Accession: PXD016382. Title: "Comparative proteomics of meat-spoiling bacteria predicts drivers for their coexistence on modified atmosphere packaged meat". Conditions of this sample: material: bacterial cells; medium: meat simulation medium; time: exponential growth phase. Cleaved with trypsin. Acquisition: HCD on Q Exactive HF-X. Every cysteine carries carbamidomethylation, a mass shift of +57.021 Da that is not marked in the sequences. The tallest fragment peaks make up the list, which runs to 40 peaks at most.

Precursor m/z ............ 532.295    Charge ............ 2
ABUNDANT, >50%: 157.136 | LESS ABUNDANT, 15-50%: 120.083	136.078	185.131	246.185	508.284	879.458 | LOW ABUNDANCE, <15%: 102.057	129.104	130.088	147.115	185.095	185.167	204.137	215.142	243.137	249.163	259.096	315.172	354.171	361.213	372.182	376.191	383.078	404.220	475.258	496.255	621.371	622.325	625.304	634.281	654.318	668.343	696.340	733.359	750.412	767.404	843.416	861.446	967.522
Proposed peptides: {"AIEEIFDVK": "99%"}
Modified residues: none
Calculated mass: 1062.5597 Da
Matched intensity: 71%
From protein: Large ribosomal subunit protein uL23 (rplW, A0A1D2LV84)
Protein positions: 41-49
Organism: Brochothrix thermosphacta
Residues whose order the peaks leave open: A1-I2
Labelled peaks: {"imm E": 102.057, "imm F": 120.083, "y1-H2O": 129.104, "y1-NH3": 130.088, "y1": 147.115, "a2": 157.136, "b2": 185.131, "int. IE-CO": 215.142, "int. IE": 243.137, "y2": 246.185, "int. EE": 259.096, "int. IEE-H2O": 354.171, "y3": 361.213, "int. IEE": 372.182, "int. IFD": 376.191, "y4": 508.284, "y5": 621.371, "y6": 750.412, "y7-H2O": 861.446, "y7": 879.458}